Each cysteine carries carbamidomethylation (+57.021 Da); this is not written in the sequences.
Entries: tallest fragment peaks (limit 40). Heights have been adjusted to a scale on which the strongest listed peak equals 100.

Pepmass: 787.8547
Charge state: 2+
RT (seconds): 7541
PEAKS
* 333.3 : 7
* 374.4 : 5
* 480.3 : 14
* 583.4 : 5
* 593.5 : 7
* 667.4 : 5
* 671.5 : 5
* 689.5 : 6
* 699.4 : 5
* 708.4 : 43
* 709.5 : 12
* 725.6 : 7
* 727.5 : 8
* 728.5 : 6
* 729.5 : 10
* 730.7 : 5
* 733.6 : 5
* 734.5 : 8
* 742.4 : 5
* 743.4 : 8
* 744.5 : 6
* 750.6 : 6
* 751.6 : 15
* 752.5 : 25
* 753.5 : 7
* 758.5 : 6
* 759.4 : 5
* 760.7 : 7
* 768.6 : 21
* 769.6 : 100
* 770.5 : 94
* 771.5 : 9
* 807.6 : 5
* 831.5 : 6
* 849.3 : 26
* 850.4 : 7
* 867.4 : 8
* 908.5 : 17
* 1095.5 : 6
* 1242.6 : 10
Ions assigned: y3 = 333.3 | y4 = 480.3 | y5 = 593.5 | y6 = 708.4 | y7 = 807.6 | y8 = 908.5 | b5 = 667.4 | b7 = 867.4 | b9 = 1095.5 | b10 = 1242.6 | y10-H2O++ = 583.4 | b7-H2O = 849.3 | y6 iso1 = 709.5
Suggested sequence: (fo)-TDM(ox)FQTVDLFEGK (prob. 0.80); else T(fo)DM(ox)FQTVDLFEGK (prob. 0.10)
These differ only in where the modification sits.
Species: Homo sapiens
Neutral mass: 1573.695 Da

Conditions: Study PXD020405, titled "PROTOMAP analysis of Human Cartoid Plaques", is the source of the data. Organism(s): Homo sapiens. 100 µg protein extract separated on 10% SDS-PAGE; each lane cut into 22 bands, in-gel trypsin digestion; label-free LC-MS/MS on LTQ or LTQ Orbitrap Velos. The sample: material: carotid atherosclerotic plaque tissue; clinical group: carotid atherosclerosis; method: SDS-PAGE in-gel tryptic digest, label-free LC-MS/MS; fraction: gel band 20. Digest: trypsin. The fragments were produced by CID. Fragments were measured at unit resolution, so match them within 0.5 m/z.